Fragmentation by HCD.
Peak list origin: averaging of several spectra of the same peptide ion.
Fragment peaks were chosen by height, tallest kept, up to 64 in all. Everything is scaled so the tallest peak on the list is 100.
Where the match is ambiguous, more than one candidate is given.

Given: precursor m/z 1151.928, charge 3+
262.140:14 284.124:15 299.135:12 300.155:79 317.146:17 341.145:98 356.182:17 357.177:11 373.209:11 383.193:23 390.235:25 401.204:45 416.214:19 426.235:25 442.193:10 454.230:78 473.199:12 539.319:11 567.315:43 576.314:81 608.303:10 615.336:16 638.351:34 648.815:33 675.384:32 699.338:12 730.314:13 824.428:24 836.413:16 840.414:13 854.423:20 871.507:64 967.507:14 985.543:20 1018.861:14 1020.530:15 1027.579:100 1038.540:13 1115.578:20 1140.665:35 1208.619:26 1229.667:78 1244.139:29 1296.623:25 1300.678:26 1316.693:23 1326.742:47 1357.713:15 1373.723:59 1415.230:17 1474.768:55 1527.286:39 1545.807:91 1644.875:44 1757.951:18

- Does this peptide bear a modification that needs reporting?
  No, there is none to report.

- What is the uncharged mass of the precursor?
  Neutral mass: 3452.762 Da; formula: (m/z − 1.00728) × 3.

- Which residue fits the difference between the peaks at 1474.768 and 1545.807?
  Difference 71.039, in line with alanine (A) (residue mass 71.037).

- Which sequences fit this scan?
  VEATPQDIIAWTEGNALVATGSPFNPVVWKDK, confident, 99%

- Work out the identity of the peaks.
  y2 at 262.14 | y3 at 390.24 | y4 at 576.31 | y5 at 675.38 | y7 at 871.51 | y8 at 985.54 | y10 at 1229.67 | y10++ at 615.34 | y11 at 1316.69 | y12 at 1373.72 | y13 at 1474.77 | y14 at 1545.81 | y15 at 1644.88 | y16 at 1757.95 | y21++ at 1115.58 | y22++ at 1208.62 | y23++ at 1244.14 | y24++ at 1300.68 | y28++ at 1527.29 | b3 at 300.16 | b4 at 401.20 | b8 at 854.42 | b9 at 967.51 | b10 at 1038.54 | y3-NH3 at 373.21 | b4-H2O at 383.19 | b6-H2O at 608.30 | b8-H2O at 836.41 | b10-H2O at 1020.53 | int ATGS at 317.15 | int PQD at 341.15 | int QDI at 357.18 | int TPQD at 442.19 | int PQDI at 454.23 | int PQDII at 567.32 | int PQDIIA at 638.35

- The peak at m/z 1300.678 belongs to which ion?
  m/z: 1300.678 | Ion: y24++ | Description: the last 24 residues (IAWTEGNALVATGSPFNPVVWKDK), charge 2+

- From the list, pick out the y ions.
  y2, y3, y4, y5, y7, y8, y10, y11, y12, y13, y14, y15, y16, y21, y22, y23, y24 and y28.

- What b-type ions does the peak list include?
  b3, b4, b8, b9 and b10.

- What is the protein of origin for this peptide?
  NAD-dependent malic enzyme (maeA, P26616), residues 423 to 454.